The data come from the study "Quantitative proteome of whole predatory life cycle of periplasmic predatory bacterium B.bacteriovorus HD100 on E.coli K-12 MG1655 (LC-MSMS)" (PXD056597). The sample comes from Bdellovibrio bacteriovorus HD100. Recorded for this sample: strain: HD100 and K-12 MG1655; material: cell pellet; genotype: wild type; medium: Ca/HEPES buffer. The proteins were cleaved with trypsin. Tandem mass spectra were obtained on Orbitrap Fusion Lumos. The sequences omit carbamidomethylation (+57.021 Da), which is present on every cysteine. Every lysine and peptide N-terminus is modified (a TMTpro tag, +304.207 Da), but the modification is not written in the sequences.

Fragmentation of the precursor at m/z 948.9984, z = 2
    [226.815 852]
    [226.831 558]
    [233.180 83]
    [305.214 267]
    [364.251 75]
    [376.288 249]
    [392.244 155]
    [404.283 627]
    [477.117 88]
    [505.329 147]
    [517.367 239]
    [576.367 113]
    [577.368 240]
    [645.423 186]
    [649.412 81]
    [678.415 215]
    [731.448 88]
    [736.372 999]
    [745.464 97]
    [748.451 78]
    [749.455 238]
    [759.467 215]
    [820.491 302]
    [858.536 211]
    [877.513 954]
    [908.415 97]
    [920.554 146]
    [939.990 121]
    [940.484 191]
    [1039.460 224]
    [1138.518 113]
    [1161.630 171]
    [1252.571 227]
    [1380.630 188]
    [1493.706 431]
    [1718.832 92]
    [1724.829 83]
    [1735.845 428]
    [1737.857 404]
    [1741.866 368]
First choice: VLQNVMGDGNNYLR
ID confidence: 0.99
Molecular formula: C75[13C]7H134N22[15N]2O25S; Theoretical neutral mass: 1895.9848 Da; Matched intensity: 45%; Cleavages seen: 7 of 13; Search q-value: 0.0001; From protein: Rhs family protein (rhs, Q6MQX4); Observed mass: 1895.982 Da; Stretches of unproven order: G7-D8, G9-R14
Peak identities:
ion	m/z
tag ion	305.214
a1	376.288
b1	404.283
b2	517.367
b3	645.423
y6	736.372
b4	759.467
b5	858.536
y8	908.415
p-H2O^2+	939.990
p-NH3^2+	940.484
y9	1039.460
y10	1138.518
b8	1161.630
y11	1252.571
y12	1380.630
y13	1493.706